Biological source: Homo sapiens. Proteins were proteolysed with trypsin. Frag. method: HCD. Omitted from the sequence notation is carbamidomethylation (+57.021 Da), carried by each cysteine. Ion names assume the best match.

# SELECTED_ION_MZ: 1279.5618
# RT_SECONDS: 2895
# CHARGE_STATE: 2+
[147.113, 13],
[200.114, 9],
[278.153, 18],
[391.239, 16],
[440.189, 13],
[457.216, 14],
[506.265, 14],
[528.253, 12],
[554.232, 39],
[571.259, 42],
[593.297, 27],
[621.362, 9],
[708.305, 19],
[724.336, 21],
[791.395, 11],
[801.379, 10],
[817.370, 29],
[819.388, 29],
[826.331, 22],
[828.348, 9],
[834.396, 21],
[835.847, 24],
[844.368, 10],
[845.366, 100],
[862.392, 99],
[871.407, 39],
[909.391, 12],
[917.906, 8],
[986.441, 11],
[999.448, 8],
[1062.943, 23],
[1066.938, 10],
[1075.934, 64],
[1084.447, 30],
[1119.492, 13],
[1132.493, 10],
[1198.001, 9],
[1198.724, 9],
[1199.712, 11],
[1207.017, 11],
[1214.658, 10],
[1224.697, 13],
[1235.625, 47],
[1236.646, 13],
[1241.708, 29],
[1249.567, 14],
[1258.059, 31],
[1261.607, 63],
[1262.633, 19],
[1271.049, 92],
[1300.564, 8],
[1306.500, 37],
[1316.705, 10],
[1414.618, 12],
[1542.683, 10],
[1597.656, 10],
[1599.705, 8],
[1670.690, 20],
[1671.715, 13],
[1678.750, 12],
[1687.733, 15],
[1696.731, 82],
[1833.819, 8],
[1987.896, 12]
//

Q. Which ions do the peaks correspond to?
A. 147.113: y1+, 278.153: y2+, 391.239: y3+, 506.265: y4+, 593.297: y5+, 724.336: y6+, 871.407: y7+, 986.441: y8+, 1300.564: y11+, 1414.618: y13+, 1542.683: y15+, 1599.705: y16+, 1696.731: y17+, 1833.819: y18+, 1987.896: y20+, 200.114: b1+, 457.216: b3+, 571.259: b4+, 862.392: b7+, 1687.733: b17+, 844.368: b17++, 917.906: b18++, 1084.447: b21++, 1678.750: y17-H2O+, 440.189: b3-NH3+, 554.232: b4-NH3+, 708.305: b6-NH3+, 845.366: b7-NH3+, 999.448: b9-NH3+, 1670.690: b17-NH3+, 835.847: b17-NH3++, 909.391: b18-NH3++, 1075.934: b21-NH3++, 1132.493: b22-NH3++, 1198.001: b23-NH3++, 834.396: a7+, 1271.049: parent-NH3++

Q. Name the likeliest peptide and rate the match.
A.
- (carb)-RQENPGHPGGAGGGEQDFMSDLMK (firm)

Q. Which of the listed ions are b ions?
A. b1, b3, b4, b7, b17, b18 and b21.